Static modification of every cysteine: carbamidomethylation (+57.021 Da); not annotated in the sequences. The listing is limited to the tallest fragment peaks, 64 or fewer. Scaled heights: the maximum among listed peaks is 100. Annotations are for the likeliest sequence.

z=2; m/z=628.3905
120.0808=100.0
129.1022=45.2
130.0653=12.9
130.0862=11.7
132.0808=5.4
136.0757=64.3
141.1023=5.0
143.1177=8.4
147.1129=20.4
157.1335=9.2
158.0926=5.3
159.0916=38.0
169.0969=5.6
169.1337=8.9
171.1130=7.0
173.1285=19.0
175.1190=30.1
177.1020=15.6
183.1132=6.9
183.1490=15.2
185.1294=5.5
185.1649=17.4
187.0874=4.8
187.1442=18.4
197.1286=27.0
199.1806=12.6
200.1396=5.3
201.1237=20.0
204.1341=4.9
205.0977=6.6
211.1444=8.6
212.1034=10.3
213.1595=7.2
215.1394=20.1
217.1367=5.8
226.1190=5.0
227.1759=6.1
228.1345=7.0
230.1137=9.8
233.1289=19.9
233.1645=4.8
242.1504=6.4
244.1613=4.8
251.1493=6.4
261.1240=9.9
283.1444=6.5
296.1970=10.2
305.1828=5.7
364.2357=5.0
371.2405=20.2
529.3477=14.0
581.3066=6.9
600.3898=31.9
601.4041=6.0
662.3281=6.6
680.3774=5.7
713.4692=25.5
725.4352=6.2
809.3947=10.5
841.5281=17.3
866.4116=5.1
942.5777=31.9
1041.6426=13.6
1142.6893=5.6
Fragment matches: {"y1 +R": 175.1190, "y5": 529.3477, "y6 +A": 600.3898, "y7 +I": 713.4692, "y8 +Q": 841.5281, "y9 +T": 942.5777, "y10 +V": 1041.6426, "y11 +T": 1142.6893, "b2 +IT": 215.1394, "y1-NH3": 158.0926, "b2-H2O": 197.1286, "b3-H2O": 296.1970, "a2": 187.1442, "int IAG": 242.1504}
Likeliest peptide: ITVTQIAGILAR, firm, 99%
Mods: none | Elemental formula: C56H102N16O16 | Theoretical neutral mass: 1254.7660 Da | Precursor mass error: +0.4 ppm | Share of listed intensity explained: 28% | Bonds covered: 8 of 11 | Observed mass: 1254.766 Da

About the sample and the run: Proteolysis: trypsin. Instrument: Q Exactive HF; fragmentation: HCD.